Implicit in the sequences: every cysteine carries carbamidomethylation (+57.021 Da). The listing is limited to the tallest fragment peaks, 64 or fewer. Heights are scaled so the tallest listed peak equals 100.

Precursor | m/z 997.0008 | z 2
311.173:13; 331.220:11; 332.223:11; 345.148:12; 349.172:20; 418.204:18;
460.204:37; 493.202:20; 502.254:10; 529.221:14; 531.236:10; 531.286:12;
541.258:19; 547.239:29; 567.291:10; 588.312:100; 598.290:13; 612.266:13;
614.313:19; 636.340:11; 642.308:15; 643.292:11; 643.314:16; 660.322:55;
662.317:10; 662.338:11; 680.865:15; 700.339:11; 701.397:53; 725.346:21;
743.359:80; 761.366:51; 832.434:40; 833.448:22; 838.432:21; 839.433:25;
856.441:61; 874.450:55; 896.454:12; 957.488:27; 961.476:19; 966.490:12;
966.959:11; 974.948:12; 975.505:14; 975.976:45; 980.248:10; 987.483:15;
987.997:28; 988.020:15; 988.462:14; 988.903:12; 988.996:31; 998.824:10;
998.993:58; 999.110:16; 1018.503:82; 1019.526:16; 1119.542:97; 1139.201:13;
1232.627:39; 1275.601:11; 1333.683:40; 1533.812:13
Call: TTEQSLTITGEMLGLDQR
How sure: 99%
PTMs: none | Calculated monoisotopic mass: 1991.9834 Da | Error: +1.8 ppm | Matched intensity: 61% | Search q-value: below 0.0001 | Source protein: Unconventional myosin-VI (XAT740_LOCUS37490, A0A815QCE7) | Order not shown by the fragments: T1-Q4, D16-R18
Peaks accounted for: 588.312 = y5, 1119.542 = y10, 1018.503 = y9, 743.359 = b7-H2O, 856.441 = b8-H2O, 660.322 = b6, 874.450 = b8, 701.397 = y6, 761.366 = b7, 1333.683 = y12, 832.434 = y7, 1232.627 = y11, 460.204 = b4, 547.239 = b5, 987.997 = parent-H2O 2+, 957.488 = b9-H2O, 961.476 = y8, 418.204 = y3, 642.308 = b6-H2O, 529.221 = b5-H2O, 975.505 = b9, 1533.812 = y14, 531.286 = y4, 1275.601 = b12-NH3, 643.292 = b6-NH3

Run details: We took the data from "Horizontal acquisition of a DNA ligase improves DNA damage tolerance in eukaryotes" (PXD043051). Taxon: Adineta vaga. Conditions of this sample: material: whole animal soluble protein extract. Enzymatic digestion was performed using trypsin. Analysis was carried out on timsTOF Pro.